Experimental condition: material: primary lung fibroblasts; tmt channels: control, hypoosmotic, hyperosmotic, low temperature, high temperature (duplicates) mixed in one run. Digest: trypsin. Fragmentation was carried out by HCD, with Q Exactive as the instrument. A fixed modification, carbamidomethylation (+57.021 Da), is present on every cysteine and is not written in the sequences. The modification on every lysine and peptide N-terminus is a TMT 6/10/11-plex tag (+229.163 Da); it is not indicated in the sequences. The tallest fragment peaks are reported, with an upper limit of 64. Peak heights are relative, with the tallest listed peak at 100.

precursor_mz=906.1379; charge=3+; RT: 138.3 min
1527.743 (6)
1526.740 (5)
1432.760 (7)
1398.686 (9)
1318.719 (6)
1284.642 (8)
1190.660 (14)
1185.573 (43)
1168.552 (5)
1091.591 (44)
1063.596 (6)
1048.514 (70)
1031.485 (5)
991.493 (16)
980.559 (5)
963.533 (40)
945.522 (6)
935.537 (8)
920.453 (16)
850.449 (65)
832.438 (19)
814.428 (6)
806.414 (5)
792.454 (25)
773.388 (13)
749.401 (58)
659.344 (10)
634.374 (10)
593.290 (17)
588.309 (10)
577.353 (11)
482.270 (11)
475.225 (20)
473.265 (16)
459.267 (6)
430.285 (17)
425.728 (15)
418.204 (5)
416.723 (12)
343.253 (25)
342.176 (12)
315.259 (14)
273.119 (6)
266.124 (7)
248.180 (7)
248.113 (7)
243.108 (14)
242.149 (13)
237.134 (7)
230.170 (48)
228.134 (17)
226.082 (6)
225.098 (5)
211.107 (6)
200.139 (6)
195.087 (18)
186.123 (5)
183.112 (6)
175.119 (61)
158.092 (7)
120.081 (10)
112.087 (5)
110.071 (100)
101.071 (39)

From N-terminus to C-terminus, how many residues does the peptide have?
24 residues in total.

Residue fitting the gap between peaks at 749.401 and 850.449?
The separation is 101.048, consistent with threonine (T) at residue mass 101.048.

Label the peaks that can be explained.
101.071 Q immonium
110.071 H immonium
112.087 R-NH3 immonium
120.081 F immonium
158.092 y1-NH3
175.119 y1
195.087 internal-HG
200.139 internal-QV-CO
228.134 internal-QV
230.170 tag ion
237.134 internal-VH
242.149 internal-LQ
243.108 internal-QN
266.124 internal-HGA
273.119 y2-NH3
315.259 a1
342.176 internal-VQN
343.253 b1
418.204 y4
430.285 b2
475.225 y5
577.353 b3
588.309 y6
593.290 y12^2+
634.374 b4
659.344 y7
749.401 b5
773.388 y8
832.438 b6-H2O
850.449 b6
920.453 y9
935.537 a7
945.522 b7-H2O
963.533 b7
991.493 y10
1031.485 y11-NH3
1048.514 y11
1063.596 a8
1091.591 b8
1168.552 y12-NH3
1185.573 y12
1190.660 b9
1284.642 y13
1318.719 b10
1398.686 y14
1432.760 b11
1526.740 y15
1527.743 y15 iso1

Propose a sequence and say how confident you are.
LSFGDTLQVQNVHGAFNALGGADR
Assignment confidence: confident

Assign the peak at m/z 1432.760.
What appears at m/z 1432.760 is b11, namely the first 11 residues (LSFGDTLQVQN), charge 1+.

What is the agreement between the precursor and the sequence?
The calculated value is m/z 906.1383, and the resulting error is -0.5 ppm.

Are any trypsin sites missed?
Zero.

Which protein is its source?
Endoplasmic reticulum-Golgi intermediate compartment protein 1 (Ergic1, Q9DC16), residues 153 to 176.